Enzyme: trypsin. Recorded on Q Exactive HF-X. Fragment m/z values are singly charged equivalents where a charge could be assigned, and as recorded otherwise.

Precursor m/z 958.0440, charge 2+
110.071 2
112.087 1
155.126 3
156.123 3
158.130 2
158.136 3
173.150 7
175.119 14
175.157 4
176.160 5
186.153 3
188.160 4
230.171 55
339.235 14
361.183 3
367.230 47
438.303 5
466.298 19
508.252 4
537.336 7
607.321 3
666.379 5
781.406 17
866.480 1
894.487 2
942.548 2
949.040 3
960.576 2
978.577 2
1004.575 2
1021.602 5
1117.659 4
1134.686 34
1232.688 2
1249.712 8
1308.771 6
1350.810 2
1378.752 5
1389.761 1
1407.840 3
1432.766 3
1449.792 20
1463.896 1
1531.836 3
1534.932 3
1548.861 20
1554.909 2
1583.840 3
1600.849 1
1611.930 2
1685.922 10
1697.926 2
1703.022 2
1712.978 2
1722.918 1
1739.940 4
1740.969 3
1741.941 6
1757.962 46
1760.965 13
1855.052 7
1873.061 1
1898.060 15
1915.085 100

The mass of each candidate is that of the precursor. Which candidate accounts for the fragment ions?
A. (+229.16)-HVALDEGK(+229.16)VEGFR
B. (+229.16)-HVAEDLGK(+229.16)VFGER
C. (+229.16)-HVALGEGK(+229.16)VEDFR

Pick B, (+229.16)-HVAEDLGK(+229.16)VFGER.

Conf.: firm
Peak annotations: Imm-H = 110.071, Imm-R-NH3 = 112.087, y1 = 175.119, intact tag = 230.171, a1 = 339.235, y3 = 361.183, b1 = 367.230, a2 = 438.303, b2 = 466.298, y4 = 508.252, b3 = 537.336, y5 = 607.321, b4 = 666.379, b5 = 781.406, b6 = 894.487, parent-H2O++ = 949.040, y7-NH3 = 1004.575, y7 = 1021.602, y8-NH3 = 1117.659, y8 = 1134.686, y9-NH3 = 1232.688, y9 = 1249.712, b8 = 1308.771, y10 = 1378.752, b9 = 1407.840, y11-NH3 = 1432.766, y11 = 1449.792, y12-NH3 = 1531.836, y12 = 1548.861, b10 = 1554.909, b11 = 1611.930, a12 = 1712.978, b12 = 1740.969, parent = 1915.085